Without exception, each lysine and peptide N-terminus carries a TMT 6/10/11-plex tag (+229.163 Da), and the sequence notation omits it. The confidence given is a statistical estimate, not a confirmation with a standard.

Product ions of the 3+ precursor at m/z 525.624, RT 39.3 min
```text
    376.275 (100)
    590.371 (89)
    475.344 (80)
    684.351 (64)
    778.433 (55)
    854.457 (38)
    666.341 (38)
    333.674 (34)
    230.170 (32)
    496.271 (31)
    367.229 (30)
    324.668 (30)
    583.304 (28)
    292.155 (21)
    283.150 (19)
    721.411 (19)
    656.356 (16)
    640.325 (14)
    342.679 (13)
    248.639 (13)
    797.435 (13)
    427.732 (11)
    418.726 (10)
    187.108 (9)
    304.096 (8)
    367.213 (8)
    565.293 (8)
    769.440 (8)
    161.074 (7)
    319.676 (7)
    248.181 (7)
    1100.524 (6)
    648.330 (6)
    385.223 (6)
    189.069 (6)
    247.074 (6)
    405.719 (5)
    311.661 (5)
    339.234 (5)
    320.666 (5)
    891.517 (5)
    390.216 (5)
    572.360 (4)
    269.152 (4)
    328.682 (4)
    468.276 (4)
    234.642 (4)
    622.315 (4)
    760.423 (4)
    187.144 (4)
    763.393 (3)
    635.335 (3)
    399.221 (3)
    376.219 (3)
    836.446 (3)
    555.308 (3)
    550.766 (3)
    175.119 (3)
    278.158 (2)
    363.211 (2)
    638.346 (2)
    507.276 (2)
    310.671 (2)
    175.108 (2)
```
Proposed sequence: HESTLGMDVK
Estimated probability: 0.99
Monoisotopic mass: 1573.8540 Da; Intensity explained: 85%; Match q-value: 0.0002
Annotated peaks: 161.074 is int GM-CO, 189.069 is int GM, 230.170 is whole tag, 247.074 is int MD, 248.639 is b2^2, 283.150 is b3-H2O^2, 292.155 is b3^2, 304.096 is int GMD, 333.674 is b4-H2O^2, 339.234 is a1, 342.679 is b4^2, 367.229 is b1, 376.275 is y1, 390.216 is b5-H2O^2, 399.221 is b5^2, 418.726 is b6-H2O^2, 427.732 is b6^2, 468.276 is a2, 475.344 is y2, 496.271 is b2, 550.766 is b8^2, 555.308 is a3, 565.293 is b3-H2O, 572.360 is y3-H2O, 583.304 is b3, 590.371 is y3, 656.356 is a4, 666.341 is b4-H2O, 684.351 is b4, 721.411 is y4, 760.423 is y5-H2O, 769.440 is a5, 778.433 is y5, 797.435 is b5, 836.446 is b6-H2O, 854.457 is b6, 891.517 is y6, 1100.524 is b8

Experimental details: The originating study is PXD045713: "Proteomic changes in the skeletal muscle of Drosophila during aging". The sample was sourced from Drosophila melanogaster. The sample: run type: fraction series; strain: w1118; material: thorax (skeletal muscle), male; mixed conditions: age 1 week and 8 weeks; fraction: 12. Proteolysis: trypsin. Fragmentation by HCD; spectra measured on Orbitrap Fusion.